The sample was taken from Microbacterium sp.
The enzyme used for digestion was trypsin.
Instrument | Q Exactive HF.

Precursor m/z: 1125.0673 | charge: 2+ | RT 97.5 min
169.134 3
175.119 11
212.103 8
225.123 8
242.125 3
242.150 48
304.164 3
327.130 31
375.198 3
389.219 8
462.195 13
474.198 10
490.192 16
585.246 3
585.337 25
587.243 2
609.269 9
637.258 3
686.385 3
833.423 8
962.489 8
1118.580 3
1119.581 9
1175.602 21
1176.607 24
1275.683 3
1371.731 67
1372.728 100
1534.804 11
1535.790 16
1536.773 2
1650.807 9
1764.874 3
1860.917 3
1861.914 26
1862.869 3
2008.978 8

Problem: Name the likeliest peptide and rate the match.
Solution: LQFPNDYPVGGVEFTPLAER
Confidence: 99%
Other contenders: n/a

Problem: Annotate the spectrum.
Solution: 175.119 is y1 | 304.164 is y2 | 375.198 is y3 | 585.337 is y5 | 686.385 is y6 | 962.489 is y8 | 1118.580 is y10 | 1175.602 is y11 | 1371.731 is y13 | 1534.804 is y14 | 1860.917 is y17 | 242.150 is b2 | 389.219 is b3 | 225.123 is b2-NH3 | 212.103 is int(PN) | 327.130 is int(PND) | 474.198 is int(FPND) | 490.192 is int(PNDY) | 587.243 is int(PNDYP) | 1176.607 is y11 isotope | 1372.728 is y13 isotope

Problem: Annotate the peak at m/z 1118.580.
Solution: You are looking at y10 at m/z 1118.580, which corresponds to the last 10 residues (GVEFTPLAER), charge 1+.

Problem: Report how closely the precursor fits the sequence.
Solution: With a calculated m/z of 1125.0655, the error comes to +1.6 ppm.